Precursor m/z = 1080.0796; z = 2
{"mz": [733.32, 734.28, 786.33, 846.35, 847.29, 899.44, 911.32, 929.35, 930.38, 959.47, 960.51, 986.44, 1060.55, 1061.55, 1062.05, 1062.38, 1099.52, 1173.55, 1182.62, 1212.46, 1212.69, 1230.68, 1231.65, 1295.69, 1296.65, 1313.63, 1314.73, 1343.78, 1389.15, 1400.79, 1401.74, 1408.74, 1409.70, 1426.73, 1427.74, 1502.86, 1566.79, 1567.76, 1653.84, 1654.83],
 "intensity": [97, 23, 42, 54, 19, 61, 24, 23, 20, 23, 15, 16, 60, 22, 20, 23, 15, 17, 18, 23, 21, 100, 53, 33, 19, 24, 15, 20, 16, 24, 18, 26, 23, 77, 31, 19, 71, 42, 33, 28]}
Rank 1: IGAASEETGIGLTLLPVFYAH (90%)
Chemical formula: C100H155N23O30
Precursor error: +6.3 ppm
Matched intensity: 70%
Neutral mass: 2158.145 Da
Termini: one end was not made by the enzyme
Stretches of unproven order: I1-T8, P16-H21
Peak assignments: 733.32 is y6 | 846.35 is y7 | 959.47 is y8 | 1060.55 is y9 | 1173.55 is y10 | 1230.68 is y11 | 1343.78 is y12 | 1400.79 is y13 | 929.35 is b10 | 986.44 is b11 | 1099.52 is b12 | 1313.63 is b14 | 1426.73 is b15 | 1212.69 is y11-H2O | 911.32 is b10-H2O | 1182.62 is b13-H2O | 1295.69 is b14-H2O | 1408.74 is b15-H2O | 734.28 is y6+i | 847.29 is y7+i | 960.51 is y8+i | 1061.55 is y9+i | 1231.65 is y11+i | 1296.65 is b14-H2O+i | 1314.73 is b14+i | 1401.74 is y13+i | 1409.70 is b15-H2O+i | 1427.74 is b15+i

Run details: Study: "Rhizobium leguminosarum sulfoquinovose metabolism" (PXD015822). Sample source (organism): Rhizobium cf. leguminosarum. Sample details: material: whole cell lysate; treatment: sulfoquinovose. Protease used: trypsin. Fragmentation was carried out by CID, with LTQ Orbitrap Elite as the instrument. MS2 resolution: low (0.5 m/z tolerance).